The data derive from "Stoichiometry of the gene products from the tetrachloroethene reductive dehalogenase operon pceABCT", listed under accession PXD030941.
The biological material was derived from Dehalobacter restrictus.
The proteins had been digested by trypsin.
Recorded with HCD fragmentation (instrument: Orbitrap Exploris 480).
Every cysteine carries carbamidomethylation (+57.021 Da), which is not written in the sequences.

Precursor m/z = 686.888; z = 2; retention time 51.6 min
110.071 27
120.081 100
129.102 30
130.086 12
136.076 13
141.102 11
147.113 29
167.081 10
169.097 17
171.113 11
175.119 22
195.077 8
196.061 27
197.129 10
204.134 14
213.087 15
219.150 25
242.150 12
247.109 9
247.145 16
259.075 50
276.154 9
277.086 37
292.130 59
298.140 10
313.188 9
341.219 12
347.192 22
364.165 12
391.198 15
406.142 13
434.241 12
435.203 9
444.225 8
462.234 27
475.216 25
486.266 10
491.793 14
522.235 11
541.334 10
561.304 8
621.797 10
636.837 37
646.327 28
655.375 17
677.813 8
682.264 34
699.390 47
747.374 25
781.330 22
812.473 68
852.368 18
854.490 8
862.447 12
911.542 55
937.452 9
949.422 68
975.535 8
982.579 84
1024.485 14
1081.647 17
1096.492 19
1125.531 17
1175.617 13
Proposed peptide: SGFVAVIGRPNAGK (99%)
Modified residues: none | Elemental formula: C61H101N19O17 | Matched intensity: 47% | Backbone bonds with an ion: 8 of 13 | Protein match: GTPase Era (era, A0A857DER0) | Location: 11-24 | Taxon: Dehalobacter restrictus | Measured neutral mass: 1371.761 Da
Peak assignments: F immonium = 120.081, y1-H2O = 129.102, y1-NH3 = 130.086, y1 = 147.113, internal-VA = 171.113, y2 = 204.134, internal-FV-CO = 219.150, internal-FV = 247.145, b3 = 292.130, internal-AVIG = 341.219, b4 = 391.198, a5 = 434.241, b5-H2O = 444.225, b5 = 462.234, y5 = 486.266, y10(2+) = 491.793, b6 = 561.304, y7 = 699.390, y8 = 812.473, y9 = 911.542, y10 = 982.579, y11 = 1081.647